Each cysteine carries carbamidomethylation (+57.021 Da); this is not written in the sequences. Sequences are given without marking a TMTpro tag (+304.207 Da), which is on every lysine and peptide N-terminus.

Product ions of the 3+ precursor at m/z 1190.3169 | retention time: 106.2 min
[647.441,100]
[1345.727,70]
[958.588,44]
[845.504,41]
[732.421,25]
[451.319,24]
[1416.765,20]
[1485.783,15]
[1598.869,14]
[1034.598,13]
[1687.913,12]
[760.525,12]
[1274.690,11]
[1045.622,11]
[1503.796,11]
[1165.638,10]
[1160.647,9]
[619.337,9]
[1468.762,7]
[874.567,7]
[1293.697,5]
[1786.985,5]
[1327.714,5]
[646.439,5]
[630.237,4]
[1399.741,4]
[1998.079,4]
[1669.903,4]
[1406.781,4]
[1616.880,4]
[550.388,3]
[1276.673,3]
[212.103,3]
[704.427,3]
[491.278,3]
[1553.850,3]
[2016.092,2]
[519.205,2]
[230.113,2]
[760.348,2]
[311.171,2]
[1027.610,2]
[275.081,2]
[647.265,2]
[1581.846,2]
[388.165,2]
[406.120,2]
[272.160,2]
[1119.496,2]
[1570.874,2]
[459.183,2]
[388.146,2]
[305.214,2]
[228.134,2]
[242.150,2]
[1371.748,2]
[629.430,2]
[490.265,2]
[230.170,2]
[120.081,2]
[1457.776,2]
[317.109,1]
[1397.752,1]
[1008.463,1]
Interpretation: GEQILLSDNAASLAVQTFLQMCNLPVK
Estimated probability: 99%
Alternatives: none
PTMs: only the fixed ones
Elemental formula: C145[13C]14H264N36[15N]4O47S2
Theoretical neutral mass: 3567.9290 Da
Matched intensity: 94%
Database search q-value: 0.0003
Protein: Metaxin 2 (Mtx2, A0A8I5ZX94)
Position in protein: 30-56
Taxon: Rattus norvegicus
Stretches of unproven order: G1-E2, Q16-T17
Fragment ions: 647.441 [y(3)]; 1345.727 [b(10)]; 958.588 [b(6)]; 845.504 [b(5)]; 732.421 [b(4)]; 451.319 [y(1)]; 1416.765 [b(11)]; 1485.783 [b(12)-18]; 1598.869 [b(13)-18]; 1034.598 [y(6)]; 1687.913 [b(14)]; 760.525 [y(4)]; 1274.690 [b(9)]; 1045.622 [b(7)]; 1503.796 [b(12)]; 1165.638 [y(7)]; 1160.647 [b(8)]; 619.337 [b(3)]; 874.567 [y(5)]; 1293.697 [y(8)]; 1786.985 [b(15)]; 1327.714 [b(10)-18]; 1399.741 [b(11)-17]; 1998.079 [b(17)-18]; 1669.903 [b(14)-18]; 1406.781 [y(9)]; 1616.880 [b(13)]; 550.388 [y(2)]; 1276.673 [y(8)-17]; 212.103 [int. QT-18]; 704.427 [a(4)]; 491.278 [b(2)]; 1553.850 [y(10)]; 2016.092 [b(17)]; 519.205 [int. MCNL]; 230.113 [int. QT]; 1027.610 [b(7)-18]; 275.081 [int. CN]; 388.165 [int. CNL]; 406.120 [int. MCN]; 272.160 [int. ASL]; 388.146 [int. SDNA]; 305.214 [whole tag]; 228.134 [int. VQ]; 242.150 [int. QI]; 629.430 [y(3)-18]; 490.265 [int. QTFL]; 120.081 [imm. F]; 317.109 [int. SDN]

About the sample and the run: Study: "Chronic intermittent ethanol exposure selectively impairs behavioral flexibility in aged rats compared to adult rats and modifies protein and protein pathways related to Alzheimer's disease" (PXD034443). Source species: Rattus norvegicus. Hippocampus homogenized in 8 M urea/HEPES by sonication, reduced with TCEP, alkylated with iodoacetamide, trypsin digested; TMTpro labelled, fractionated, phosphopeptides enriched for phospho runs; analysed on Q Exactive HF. Sample details: material: hippocampus; time: young adult (8 weeks old at start); tmt mix: ethanol gavage and water gavage rats; fraction: 18. Protein digestion was performed with trypsin. Instrument | Q Exactive HF.